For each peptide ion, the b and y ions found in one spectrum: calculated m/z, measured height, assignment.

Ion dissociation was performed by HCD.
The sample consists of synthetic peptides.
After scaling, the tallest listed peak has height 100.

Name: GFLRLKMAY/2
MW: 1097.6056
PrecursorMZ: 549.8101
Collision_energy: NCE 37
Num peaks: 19
182.081 83 y1
205.097 15 b2
237.645 1 b4²⁺
253.118 42 y2
318.181 7 b3
358.234 3 b6²⁺
384.159 3 y3
423.755 35 b7²⁺
447.765 2 y7²⁺
459.273 33 b8²⁺
474.282 36 b4
512.254 3 y4
521.299 2 y8²⁺
587.366 17 b5
715.461 100 b6
781.439 10 y6
846.502 29 b7
894.523 20 y7
917.539 11 b8

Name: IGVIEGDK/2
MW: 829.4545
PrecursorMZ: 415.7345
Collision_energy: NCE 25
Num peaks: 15
147.113 2 y1
171.113 18 b2
262.140 1 y2
270.181 10 b3
281.148 1 y5²⁺
319.161 10 y3
330.682 4 y6²⁺
359.193 1 y7²⁺
383.265 1 b4
448.204 16 y4
512.308 1 b5
561.288 35 y5
660.356 26 y6
684.356 1 b7
717.378 100 y7

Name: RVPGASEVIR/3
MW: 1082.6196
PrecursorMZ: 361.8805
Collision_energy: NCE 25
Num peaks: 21
175.119 40 y1
177.118 3 b3²⁺
194.139 5 y3²⁺
205.629 1 b4²⁺
241.148 1 b5²⁺
256.177 25 b2
284.664 4 b6²⁺
288.203 47 y2
302.177 7 y5²⁺
349.185 1 b7²⁺
387.271 100 y3
410.251 91 b4
455.261 1 b9²⁺
464.267 1 y9²⁺
481.288 77 b5
516.314 51 y4
568.320 17 b6
603.346 47 y5
674.383 2 y6
697.363 16 b7
731.405 4 y7

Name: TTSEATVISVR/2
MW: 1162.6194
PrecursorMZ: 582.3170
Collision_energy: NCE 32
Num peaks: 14
203.103 31 b2
274.187 2 y2
290.135 2 b3
361.219 18 y3
419.177 3 b4
474.303 31 y4
490.214 1 b5
573.372 25 y5
674.420 55 y6
690.330 1 b7
745.457 56 y7
874.499 26 y8
961.531 100 y9
1062.579 3 y10

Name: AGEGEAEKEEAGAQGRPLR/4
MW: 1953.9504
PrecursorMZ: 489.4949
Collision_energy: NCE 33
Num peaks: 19
129.066 31 b2
175.119 23 y1
258.108 13 b3
399.241 7 y7²⁺
427.751 14 y8²⁺
437.909 14 y12³⁺
463.270 31 y9²⁺
504.602 29 y14³⁺
527.791 33 y10²⁺
547.617 11 y15³⁺
566.624 93 y16³⁺
592.313 47 y11²⁺
594.287 8 b18³⁺
609.638 36 y17³⁺
628.645 100 y18³⁺
656.360 41 y12²⁺
720.881 23 y13²⁺
756.400 18 y14²⁺
849.432 15 y16²⁺